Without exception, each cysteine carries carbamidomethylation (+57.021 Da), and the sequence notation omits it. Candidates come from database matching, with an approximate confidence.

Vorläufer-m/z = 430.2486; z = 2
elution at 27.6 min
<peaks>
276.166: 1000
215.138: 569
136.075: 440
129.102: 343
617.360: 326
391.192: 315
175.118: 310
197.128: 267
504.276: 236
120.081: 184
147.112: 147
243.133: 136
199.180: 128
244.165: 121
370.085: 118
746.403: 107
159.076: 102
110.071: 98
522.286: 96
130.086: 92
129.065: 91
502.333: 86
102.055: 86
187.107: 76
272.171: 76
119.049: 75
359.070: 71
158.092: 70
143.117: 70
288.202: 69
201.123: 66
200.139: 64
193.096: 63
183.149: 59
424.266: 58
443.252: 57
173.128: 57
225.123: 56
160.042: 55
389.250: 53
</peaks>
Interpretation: IEDLITR
P(correct): 0.25
Other possibilities: LEDLITR (prob. 0.25); LEDIITR (prob. 0.25); LEDLLTR (prob. 0.25)
I/L variants: identical fragment masses.
Neutral mass: 858.483 Da
Ion assignments (first sequence):
276.166	y2+
215.138	a2+
617.360	y5+
175.118	y1+
243.133	b2+
746.403	y6+
502.333	y4+
102.055	immonium E
158.092	y1-NH3+
443.252	internal-DLIT
225.123	b2-H2O+
389.250	y3+

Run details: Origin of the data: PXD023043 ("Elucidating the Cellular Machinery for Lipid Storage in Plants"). organism=Nicotiana benthamiana. Conditions of this sample: material: leaf GFP affinity capture eluate; extract: GFP-Trap pull-down, in-gel trypsin digest. The enzyme used for digestion was trypsin. The measurements were made on Q Exactive.